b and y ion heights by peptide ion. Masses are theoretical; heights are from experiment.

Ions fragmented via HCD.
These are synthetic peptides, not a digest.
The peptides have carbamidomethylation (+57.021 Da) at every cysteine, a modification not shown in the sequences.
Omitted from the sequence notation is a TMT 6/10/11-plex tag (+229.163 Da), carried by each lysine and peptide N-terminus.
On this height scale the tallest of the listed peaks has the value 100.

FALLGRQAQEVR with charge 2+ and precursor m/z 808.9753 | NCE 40
175.119   92 y1+
274.187   100 y2+
377.239   50 b1+
403.230   5 y3+
443.746   1 y7++
444.287   5 b6++
448.276   63 b2+
472.257   2 y8++
531.289   5 y4+
543.835   3 b8++
561.360   59 b3+
585.341   2 y10++
602.326   9 y5+
607.864   10 b9++
620.860   3 y11++
672.385   28 b10++
674.444   38 b4+
721.919   12 b11++
730.384   18 y6+
886.485   3 y7+
887.566   11 b6+
943.507   7 y8+
1056.591   4 y9+
1086.662   5 b8+
1169.675   6 y10+
1214.721   7 b9+
1240.712   5 y11+
1343.763   30 b10+

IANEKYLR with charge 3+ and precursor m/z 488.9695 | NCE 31
175.119   99 y1+
288.203   4 y2+
343.254   17 b1+
404.766   32 y4++
451.266   6 y3+
469.287   8 y5++
507.821   88 b5++
526.309   10 y6++
528.334   14 b3+
561.827   30 y7++
589.353   100 b6++
645.895   88 b7++
657.377   22 b4+
1122.647   4 y7+

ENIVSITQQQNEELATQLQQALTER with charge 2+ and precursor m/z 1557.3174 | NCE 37
175.119   26 y1+
359.213   23 b1+
405.209   13 y3+
473.256   84 b2+
518.293   9 y4+
586.340   100 b3+
589.330   20 y5+
685.408   83 b4+
717.389   14 y6+
772.440   82 b5+
845.448   16 y7+
885.524   24 b6+
958.532   18 y8+
986.572   21 b7+
1086.590   15 y9+
1114.631   8 b8+
1187.638   15 y10+
1242.689   9 b9+
1258.675   8 y11+
1371.759   16 y12+